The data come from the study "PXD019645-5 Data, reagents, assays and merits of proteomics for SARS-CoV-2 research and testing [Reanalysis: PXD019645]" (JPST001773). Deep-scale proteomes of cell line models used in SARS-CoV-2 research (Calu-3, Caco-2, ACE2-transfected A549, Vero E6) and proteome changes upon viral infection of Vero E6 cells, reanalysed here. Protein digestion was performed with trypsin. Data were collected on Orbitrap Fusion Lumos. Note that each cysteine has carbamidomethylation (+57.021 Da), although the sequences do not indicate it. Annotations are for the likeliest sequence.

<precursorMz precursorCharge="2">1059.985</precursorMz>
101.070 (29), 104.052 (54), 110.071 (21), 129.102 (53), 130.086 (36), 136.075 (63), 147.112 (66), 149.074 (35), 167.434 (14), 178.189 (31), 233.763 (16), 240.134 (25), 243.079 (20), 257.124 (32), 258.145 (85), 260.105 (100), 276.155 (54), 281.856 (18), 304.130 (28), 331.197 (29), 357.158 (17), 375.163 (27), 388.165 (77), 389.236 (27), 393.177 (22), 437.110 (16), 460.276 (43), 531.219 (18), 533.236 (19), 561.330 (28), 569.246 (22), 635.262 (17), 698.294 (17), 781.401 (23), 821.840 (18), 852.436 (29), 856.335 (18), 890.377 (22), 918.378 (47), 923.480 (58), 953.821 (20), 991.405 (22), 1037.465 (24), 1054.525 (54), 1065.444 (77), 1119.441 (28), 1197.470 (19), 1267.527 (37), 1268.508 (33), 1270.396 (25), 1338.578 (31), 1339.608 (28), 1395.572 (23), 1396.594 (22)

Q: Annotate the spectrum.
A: y1 147.112, y2 276.155, y3 389.236, y4 460.276, y5 561.330, y7 781.401, y8 852.436, y9 923.480, y10 1054.525, b2 260.105, b3 388.165, b7 918.378, b8 1065.444, b10 1267.527, b11 1338.578, b12 1395.572, b12++ 698.294, y1-H2O 129.102, y1-NH3 130.086, y2-H2O 258.145, b2-NH3 243.079, b14-NH3++ 821.840, a7 890.377, int. QQ 257.124, int. QYT-H2O 375.163, int. QYT 393.177, int. YTEH 531.219, Imm-Q 101.070, Imm-M 104.052, Imm-H 110.071, Imm-Y 136.075

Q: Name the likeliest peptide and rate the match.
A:
1. MQQYTEHFMAAGYTAIEK - 99%

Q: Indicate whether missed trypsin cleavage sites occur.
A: Missed sites: 0.

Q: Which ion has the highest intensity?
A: m/z 260.105 is due to b2, that is, the first 2 residues (MQ), charge 1+.

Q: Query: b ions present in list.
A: b2, b3, b7, b8, b10, b11 and b12.

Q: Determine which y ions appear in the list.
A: y1, y2, y3, y4, y5, y7, y8, y9 and y10.